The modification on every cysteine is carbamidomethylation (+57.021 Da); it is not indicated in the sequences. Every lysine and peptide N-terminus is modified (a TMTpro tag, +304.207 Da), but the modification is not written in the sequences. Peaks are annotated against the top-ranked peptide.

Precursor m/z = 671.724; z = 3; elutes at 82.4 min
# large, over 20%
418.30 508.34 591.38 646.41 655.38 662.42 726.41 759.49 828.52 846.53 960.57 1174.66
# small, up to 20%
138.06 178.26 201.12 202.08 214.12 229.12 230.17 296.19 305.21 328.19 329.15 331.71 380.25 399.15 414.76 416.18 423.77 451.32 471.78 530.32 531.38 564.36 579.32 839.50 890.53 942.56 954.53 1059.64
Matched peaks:
y1: 451.32
y2: 508.34
y3: 655.38
y3²⁺: 328.19
y4: 726.41
y5: 839.50
y6: 954.53
b1: 418.30
b2: 531.38
b3: 646.41
b4: 759.49
b5: 846.53
b6: 960.57
b7: 1059.64
b8: 1174.66
y3-CH4SO: 591.38
y3-CH4SO²⁺: 296.19
y4-CH4SO: 662.42
y6-CH4SO: 890.53
b5-H2O: 828.52
b6-H2O: 942.56
internal IS: 201.12
internal SN: 202.08
internal NV: 214.12
internal LD: 229.12
internal NVD: 329.15
internal SNVD: 416.18
whole tag: 305.21
Proposed peptides:
* ILDISNVDLAM(+15.99)GK | secure
PTMs: oxidation on M11; Calculated monoisotopic mass: 2012.1473 Da; Matched intensity: 86%; Backbone bonds with an ion: 12 of 12; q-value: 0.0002; Protein: Mitochondrial import inner membrane translocase subunit TIM44 (Timm44, O35857); Residues: 369-381; Protein's organism: Mus musculus; Measured neutral mass: 2012.150 Da; Residues whose order the peaks leave open: none

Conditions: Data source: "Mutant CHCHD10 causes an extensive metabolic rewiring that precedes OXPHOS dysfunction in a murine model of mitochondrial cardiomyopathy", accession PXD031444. Sample: Mus musculus. Sample conditions: material: heart. Protease: trypsin. Spectra were recorded on Orbitrap Fusion Lumos using HCD fragmentation.